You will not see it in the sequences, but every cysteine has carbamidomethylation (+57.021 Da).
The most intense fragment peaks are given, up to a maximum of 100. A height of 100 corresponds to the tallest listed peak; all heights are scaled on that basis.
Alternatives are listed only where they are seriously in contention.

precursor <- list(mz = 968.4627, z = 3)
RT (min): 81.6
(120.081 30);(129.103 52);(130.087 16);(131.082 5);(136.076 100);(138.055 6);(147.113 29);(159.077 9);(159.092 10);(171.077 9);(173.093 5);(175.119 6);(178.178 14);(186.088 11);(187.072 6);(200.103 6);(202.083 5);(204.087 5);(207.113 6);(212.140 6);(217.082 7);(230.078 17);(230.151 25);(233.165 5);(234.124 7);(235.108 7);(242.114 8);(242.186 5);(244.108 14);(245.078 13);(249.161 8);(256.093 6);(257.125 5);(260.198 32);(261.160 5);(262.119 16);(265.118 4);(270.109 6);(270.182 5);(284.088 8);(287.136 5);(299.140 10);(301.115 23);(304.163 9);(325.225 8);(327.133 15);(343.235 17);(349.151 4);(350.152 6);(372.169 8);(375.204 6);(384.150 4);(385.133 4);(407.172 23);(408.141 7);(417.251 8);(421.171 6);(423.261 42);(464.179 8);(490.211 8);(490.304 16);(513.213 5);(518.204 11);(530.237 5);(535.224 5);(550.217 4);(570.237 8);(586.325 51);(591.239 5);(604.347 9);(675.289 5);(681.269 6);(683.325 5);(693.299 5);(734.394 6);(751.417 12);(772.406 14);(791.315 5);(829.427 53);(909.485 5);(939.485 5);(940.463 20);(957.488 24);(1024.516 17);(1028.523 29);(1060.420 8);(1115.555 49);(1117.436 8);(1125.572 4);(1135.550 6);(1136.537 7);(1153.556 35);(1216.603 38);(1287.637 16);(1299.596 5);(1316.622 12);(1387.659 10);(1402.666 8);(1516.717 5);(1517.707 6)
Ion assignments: 147.113 y(1) +K, 260.198 y(2) +L, 423.261 y(3) +Y, 586.325 y(4) +Y, 772.406 y(5) +W, 829.427 y(6) +G, 957.488 y(7) +Q, 1028.523 y(8) +A, 1115.555 y(9) +S, 1216.603 y(10) +T, 1287.637 y(11) +A, 1402.666 y(12) +D, 1516.717 y(13) +N, 230.151 b(2) +TK, 343.235 b(3) +I, 490.304 b(4) +F, 604.347 b(5) +N, 751.417 b(6) +F, 909.485 b(8) +GT, 1024.516 b(9) +D, 1153.556 b(10) +E, 1316.622 b(11) +Y, 1387.659 b(12) +A, 129.103 y(1)-H2O, 130.087 y(1)-NH3, 242.186 y(2)-H2O, 940.463 y(7)-NH3, 212.140 b(2)-H2O, 325.225 b(3)-H2O, 734.394 b(6)-NH3, 1135.550 b(10)-H2O, 1136.537 b(10)-NH3, 1299.596 b(11)-NH3, 131.082 int(GT-CO), 159.077 int(GT), 173.093 int(AT), 186.088 int(AN), 187.072 int(DA), 200.103 int(AQ), 202.083 int(ND-CO), 207.113 int(YA-CO), 217.082 int(TD), 230.078 int(ND), 233.165 int(IF-CO), 234.124 int(FN-CO), 235.108 int(YA), 244.108 int(GW), 245.078 int(DE), 257.125 int(AQG), 261.160 int(IF), 262.119 int(FN), 287.136 int(SAQ), 299.140 int(YY-CO), 301.115 int(AND), 327.133 int(YY), 349.151 int(YAN), 350.152 int(WY), 372.169 int(QGW), 375.204 int(IFN), 407.172 int(GWY), 408.141 int(DEY), 421.171 int(FGTD), 464.179 int(YAND), 513.213 int(WYY), 570.237 int(GWYY), 120.081 imm F, 136.076 imm Y, 159.092 imm W, 1517.707 y(13) isotope
Possible sequences:
#1 TKIFNFGTDEYANDATSAQGWYYLK	secure
PTMs: none; Elemental formula: C134H187N31O42; Theoretical neutral mass: 2902.3450 Da; Precursor error: +7.3 ppm; Intensity explained: 85%; Backbone bonds with an ion: 22 of 24; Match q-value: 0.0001; Precursor neutral mass: 2902.366 Da; Order taken from the database: T1-K2, G7-T8

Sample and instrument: Proteins were proteolysed with trypsin. Peptides were fragmented with HCD and the spectra were recorded on Orbitrap Fusion Lumos.